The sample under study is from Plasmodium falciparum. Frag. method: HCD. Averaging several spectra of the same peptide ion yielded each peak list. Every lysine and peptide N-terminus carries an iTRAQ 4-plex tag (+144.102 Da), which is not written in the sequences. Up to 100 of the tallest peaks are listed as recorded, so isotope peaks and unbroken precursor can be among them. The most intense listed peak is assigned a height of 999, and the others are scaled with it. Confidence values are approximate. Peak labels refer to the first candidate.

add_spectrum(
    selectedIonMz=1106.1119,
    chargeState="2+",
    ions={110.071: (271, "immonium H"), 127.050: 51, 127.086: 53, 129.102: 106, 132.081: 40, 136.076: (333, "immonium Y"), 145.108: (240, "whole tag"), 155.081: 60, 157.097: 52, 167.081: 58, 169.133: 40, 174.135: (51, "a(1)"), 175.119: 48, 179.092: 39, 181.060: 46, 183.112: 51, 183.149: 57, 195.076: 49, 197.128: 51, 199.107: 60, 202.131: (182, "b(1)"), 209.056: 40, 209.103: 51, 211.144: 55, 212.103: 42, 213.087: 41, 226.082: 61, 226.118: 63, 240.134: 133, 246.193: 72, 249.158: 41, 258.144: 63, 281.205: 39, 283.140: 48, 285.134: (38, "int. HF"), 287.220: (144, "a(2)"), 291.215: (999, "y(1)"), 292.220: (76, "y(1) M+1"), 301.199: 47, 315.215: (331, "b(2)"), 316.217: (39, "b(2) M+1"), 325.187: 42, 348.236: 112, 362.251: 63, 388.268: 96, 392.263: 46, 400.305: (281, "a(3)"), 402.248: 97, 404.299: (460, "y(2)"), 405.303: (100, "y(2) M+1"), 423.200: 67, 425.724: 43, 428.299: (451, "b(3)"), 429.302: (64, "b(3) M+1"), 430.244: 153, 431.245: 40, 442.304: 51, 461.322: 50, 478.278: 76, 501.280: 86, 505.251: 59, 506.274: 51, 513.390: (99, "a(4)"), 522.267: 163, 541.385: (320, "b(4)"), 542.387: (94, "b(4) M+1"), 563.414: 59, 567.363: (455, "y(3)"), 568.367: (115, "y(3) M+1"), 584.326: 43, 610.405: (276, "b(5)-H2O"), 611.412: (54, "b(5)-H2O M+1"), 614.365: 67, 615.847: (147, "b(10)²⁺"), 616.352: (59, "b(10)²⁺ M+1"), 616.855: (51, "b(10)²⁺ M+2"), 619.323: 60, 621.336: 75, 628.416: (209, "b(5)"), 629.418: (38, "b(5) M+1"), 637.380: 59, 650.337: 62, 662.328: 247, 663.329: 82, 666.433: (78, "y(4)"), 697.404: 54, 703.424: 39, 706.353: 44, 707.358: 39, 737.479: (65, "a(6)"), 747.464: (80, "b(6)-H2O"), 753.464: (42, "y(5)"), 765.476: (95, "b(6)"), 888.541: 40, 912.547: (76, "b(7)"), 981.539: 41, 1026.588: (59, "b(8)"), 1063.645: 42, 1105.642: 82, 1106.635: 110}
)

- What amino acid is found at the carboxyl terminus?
  Lysine, i.e. K.

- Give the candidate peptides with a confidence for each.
  GLLLSHFNFGNNSVYIK
Confidence: 99%

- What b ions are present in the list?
  b1, b2, b3, b4, b5, b6, b7, b8 and b10.

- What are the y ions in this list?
  y1, y2, y3, y4 and y5.